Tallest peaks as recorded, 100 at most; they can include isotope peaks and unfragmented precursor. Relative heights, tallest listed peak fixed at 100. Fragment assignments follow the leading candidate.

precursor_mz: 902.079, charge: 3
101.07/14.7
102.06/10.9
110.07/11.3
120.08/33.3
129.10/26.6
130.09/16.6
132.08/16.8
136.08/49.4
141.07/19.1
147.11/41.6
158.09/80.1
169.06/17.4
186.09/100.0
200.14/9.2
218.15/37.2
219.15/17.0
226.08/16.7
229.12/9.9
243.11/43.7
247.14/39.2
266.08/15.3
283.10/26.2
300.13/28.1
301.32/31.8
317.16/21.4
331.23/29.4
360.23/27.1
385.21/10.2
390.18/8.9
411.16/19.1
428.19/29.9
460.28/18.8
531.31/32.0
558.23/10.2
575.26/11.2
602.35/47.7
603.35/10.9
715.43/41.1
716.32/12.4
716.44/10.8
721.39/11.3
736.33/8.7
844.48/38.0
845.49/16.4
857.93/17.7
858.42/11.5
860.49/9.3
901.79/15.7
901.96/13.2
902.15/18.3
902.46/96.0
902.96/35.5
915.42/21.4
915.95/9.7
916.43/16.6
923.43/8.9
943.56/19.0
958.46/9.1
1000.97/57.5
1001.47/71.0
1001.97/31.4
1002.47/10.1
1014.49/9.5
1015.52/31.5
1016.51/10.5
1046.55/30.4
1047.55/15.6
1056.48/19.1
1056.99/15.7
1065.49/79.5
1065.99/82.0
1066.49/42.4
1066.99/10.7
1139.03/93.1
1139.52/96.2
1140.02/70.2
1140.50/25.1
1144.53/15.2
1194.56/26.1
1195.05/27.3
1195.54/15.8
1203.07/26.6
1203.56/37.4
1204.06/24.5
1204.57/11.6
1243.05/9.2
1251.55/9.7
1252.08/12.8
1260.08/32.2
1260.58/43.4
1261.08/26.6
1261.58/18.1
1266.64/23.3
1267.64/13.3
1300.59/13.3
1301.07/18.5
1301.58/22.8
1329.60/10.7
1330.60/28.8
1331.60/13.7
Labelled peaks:
ion	m/z
y1 +K	147.11
y2 +A	218.15
y3 +I	331.23
y4 +E	460.28
y5 +A	531.31
y6 +A	602.35
y7 +L	715.43
y8 +E	844.48
y10 +CV	1046.55
y12 +GY	1266.64
y15++ +RYE	857.93
y18++ +GND	1000.97
y19++ +E	1065.49
y20++ +F	1139.03
y22++ +NQ	1260.08
b2 +NA	186.09
b3 +N	300.13
b4 +Q	428.19
b5 +F	575.26
y1-H2O	129.10
y1-NH3	130.09
y2-H2O	200.14
y19-H2O++	1056.48
b2-NH3	169.06
b3-NH3	283.10
b4-NH3	411.16
b5-NH3	558.23
a2	158.09
VE internal	229.12
NQ internal	243.11
ELAA internal	385.21
NQF internal	390.18
immonium Q	101.07
immonium E	102.06
immonium F	120.08
immonium Y	136.08
y6 iso1	603.35
y7 iso1	716.44
y8 iso1	845.49
y18++ iso1	1001.47
y18++ iso2	1001.97
y18++ iso3	1002.47
y10 iso1	1047.55
y19-H2O++ iso1	1056.99
y19++ iso1	1065.99
y19++ iso2	1066.49
y19++ iso3	1066.99
y20++ iso1	1139.52
y20++ iso2	1140.02
y22++ iso1	1260.58
y22++ iso2	1261.08
y22++ iso3	1261.58
y12 iso1	1267.64
Putative peptide: NANQFEGNDRYEGYCVELAAEIAK (0.99)
Modifications: none
Explained intensity: 66%
Backbone bonds with an ion: 16 of 23
Source protein: Glutamate receptor 1 (Gria1, P23818)
Neutral mass: 2703.215 Da

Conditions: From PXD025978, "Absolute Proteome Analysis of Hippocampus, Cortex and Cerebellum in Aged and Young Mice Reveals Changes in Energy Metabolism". Sample origin: Mus musculus. Sample details: strain: C57BL/10J; extract: SDS lysate, MED FASP LysC and trypsin digest. Protease used: trypsin. Which instrument and fragmentation? Q Exactive HF and HCD.